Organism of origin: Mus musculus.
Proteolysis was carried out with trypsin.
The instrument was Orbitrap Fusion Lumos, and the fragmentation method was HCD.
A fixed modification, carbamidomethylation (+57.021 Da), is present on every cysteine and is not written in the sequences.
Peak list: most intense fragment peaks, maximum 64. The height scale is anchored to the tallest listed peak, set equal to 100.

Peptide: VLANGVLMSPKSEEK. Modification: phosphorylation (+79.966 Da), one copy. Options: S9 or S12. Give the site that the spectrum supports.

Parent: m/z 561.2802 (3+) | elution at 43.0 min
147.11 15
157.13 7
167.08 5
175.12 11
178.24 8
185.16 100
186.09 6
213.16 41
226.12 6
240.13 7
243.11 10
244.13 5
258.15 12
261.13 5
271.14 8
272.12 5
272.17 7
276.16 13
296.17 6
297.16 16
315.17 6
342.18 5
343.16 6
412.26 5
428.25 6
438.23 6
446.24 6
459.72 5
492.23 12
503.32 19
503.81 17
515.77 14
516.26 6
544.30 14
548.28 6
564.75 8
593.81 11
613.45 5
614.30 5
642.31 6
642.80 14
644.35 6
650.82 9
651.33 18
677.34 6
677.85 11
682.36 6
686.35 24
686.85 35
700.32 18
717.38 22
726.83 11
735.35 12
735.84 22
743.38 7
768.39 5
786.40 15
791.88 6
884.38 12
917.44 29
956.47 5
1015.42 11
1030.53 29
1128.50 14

Evidence: y4 at 492.23 and y6 at 717.38. Fits S9. Does not fit S12. site: S9 | peptide: VLANGVLMS[+79.9663]PKSEEK.

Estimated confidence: confident, 99%
Ion assignments: 147.11 [y1], 185.16 [a2], 186.09 [int. AN], 213.16 [b2], 243.11 [int. ANG], 258.15 [y2-H2O], 271.14 [int. NGV], 276.16 [y2], 342.18 [int. ANGV], 438.23 [b5-NH3], 492.23 [y4], 515.77 [y9-H3PO4++], 564.75 [y9++], 593.81 [y11-H3PO4++], 614.30 [y10++], 642.80 [y11++], 650.82 [y12-H3PO4++], 686.35 [y13-H3PO4++], 686.85 [y13-H3PO4++ M+1], 717.38 [y6], 726.83 [y13-NH3++], 735.35 [y13++], 786.40 [y7-H3PO4], 791.88 [y14++], 884.38 [y7], 917.44 [y8-H3PO4], 1015.42 [y8], 1030.53 [y9-H3PO4], 1128.50 [y9]